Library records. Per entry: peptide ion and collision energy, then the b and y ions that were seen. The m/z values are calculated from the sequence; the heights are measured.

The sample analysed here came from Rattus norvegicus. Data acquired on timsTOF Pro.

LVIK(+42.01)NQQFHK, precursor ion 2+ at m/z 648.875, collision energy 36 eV
	213.160/40.9 [b2]
	284.172/57.9 [y2]
	326.244/47.4 [b3]
	431.240/28.1 [y3]
	496.349/39.8 [b4]
	559.299/14.6 [y4]
	610.392/23.4 [b5]
	687.357/49.7 [y5]
	738.451/16.4 [b6]
	801.400/50.3 [y6]
	866.509/35.1 [b7]
	971.506/100.0 [y7]
	1013.578/32.7 [b8]
	1084.590/31.0 [y8]
	1183.658/28.1 [y9]

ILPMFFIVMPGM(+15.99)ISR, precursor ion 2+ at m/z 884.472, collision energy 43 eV
	227.175/55.8 [b2]
	455.269/51.7 [b4]
	676.345/100.0 [y6]
	749.405/25.0 [b6]
	807.385/47.5 [y7]
	906.454/16.7 [y8]
	1019.538/35.0 [y9]
	1092.598/8.3 [b9]
	1166.606/53.3 [y10]

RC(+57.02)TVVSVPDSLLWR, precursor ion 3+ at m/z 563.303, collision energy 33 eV
	361.198/43.2 [y2]
	418.187/53.3 [b3]
	443.743/47.9 [y7^2]
	474.282/24.3 [y3]
	517.255/68.7 [b4]
	587.366/34.3 [y4]
	616.324/91.7 [b5]
	674.398/99.4 [y5]
	703.356/89.4 [b6]
	789.425/33.7 [y6]
	802.424/49.7 [b7]
	886.478/100.0 [y7]

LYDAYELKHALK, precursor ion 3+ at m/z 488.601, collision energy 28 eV
	260.197/47.9 [y2]
	277.155/62.5 [b2]
	468.293/37.4 [y4]
	501.293/42.1 [y8^2]
	536.811/54.4 [y9^2]
	594.325/98.8 [y10^2]
	596.388/26.9 [y5]
	602.803/47.4 [b10^2]
	675.856/62.0 [y11^2]
	709.472/31.0 [y6]
	838.515/100.0 [y7]
	1001.578/37.4 [y8]
	1187.642/32.2 [y10]
	1204.600/23.4 [b10]

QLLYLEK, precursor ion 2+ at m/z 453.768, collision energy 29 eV
	242.150/44.8 [b2]
	276.155/25.6 [y2]
	389.239/24.1 [y3]
	552.303/100.0 [y4]
	665.387/39.4 [y5]
	778.471/45.8 [y6]

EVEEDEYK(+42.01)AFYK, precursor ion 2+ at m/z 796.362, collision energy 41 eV
	229.118/61.9 [b2]
	310.176/23.0 [y2]
	358.161/37.5 [b3]
	457.245/35.5 [y3]
	487.203/7.2 [b4]
	528.282/40.8 [y4]
	602.230/34.2 [b5]
	698.387/100.0 [y5]
	731.273/23.7 [b6]
	861.451/13.8 [y6]
	990.493/61.9 [y7]
	1105.520/45.4 [y8]
	1234.563/36.2 [y9]
	1363.605/35.5 [y10]